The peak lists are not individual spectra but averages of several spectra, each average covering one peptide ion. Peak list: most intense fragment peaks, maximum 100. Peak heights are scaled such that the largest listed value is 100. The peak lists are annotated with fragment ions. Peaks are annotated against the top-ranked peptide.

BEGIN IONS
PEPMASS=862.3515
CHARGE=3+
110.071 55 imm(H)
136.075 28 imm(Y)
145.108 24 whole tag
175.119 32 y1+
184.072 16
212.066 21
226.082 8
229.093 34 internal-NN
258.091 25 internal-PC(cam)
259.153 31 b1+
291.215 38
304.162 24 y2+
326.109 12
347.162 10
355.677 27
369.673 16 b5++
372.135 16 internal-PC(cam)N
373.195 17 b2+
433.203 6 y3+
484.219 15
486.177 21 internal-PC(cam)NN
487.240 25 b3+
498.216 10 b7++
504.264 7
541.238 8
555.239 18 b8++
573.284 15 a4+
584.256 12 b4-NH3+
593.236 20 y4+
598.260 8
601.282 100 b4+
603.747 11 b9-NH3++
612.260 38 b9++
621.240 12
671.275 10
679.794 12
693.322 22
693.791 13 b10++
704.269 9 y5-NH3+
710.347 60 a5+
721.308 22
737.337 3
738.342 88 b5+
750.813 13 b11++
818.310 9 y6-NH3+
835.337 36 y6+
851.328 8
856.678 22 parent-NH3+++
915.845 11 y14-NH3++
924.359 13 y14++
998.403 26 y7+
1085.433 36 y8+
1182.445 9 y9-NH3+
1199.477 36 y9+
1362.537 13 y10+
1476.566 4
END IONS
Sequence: (itraq4)-NNNNHPC(cam)NNYNSYNQC(cam)EER (99%)
Residues the ladder does not order: P6-C7, N14-Q15

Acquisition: The biological material was derived from Plasmodium falciparum. Acquired with HCD fragmentation.